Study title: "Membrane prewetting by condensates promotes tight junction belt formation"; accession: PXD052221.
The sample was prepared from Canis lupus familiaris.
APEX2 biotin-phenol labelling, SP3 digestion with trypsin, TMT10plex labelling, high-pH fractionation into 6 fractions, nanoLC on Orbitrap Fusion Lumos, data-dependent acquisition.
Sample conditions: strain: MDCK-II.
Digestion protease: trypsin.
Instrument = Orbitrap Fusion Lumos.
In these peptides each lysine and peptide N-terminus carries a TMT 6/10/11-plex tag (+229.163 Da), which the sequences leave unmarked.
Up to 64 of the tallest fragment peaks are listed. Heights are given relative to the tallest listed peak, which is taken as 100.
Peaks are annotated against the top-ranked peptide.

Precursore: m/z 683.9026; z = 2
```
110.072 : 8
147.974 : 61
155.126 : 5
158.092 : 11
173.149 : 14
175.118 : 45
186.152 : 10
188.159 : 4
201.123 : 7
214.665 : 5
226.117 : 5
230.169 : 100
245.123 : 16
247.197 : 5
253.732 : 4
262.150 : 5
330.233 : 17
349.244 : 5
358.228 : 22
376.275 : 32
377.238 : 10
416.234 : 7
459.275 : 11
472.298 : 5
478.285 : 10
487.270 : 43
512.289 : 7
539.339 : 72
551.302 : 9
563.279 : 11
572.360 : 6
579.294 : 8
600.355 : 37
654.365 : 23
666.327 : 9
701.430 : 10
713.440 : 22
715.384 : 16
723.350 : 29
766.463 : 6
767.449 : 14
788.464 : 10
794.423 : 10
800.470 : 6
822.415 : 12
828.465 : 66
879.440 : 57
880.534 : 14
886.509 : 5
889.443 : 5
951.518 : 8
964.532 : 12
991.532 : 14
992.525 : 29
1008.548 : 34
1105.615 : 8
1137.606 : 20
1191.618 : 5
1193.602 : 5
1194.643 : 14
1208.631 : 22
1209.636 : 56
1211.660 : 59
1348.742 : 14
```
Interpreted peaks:
376.275,y(1)
539.339,y(2)
654.365,y(3)
767.449,y(4)
880.534,y(5)
358.228,b(1)
487.270,b(2)
600.355,b(3)
713.440,b(4)
828.465,b(5)
991.532,b(6)
330.233,a(1)
459.275,a(2)
572.360,a(3)
800.470,a(5)
230.169,whole tag
First choice: QELIDYK (high, 99%)
PTMs: only the fixed ones
Calculated monoisotopic mass: 1365.7910 Da
Error: -0.2 ppm
Explained intensity: 41%
Bonds covered: 6 of 6
Protein match: Golgin subfamily A member 5 (GOLGA5, A0A8C0T1M1)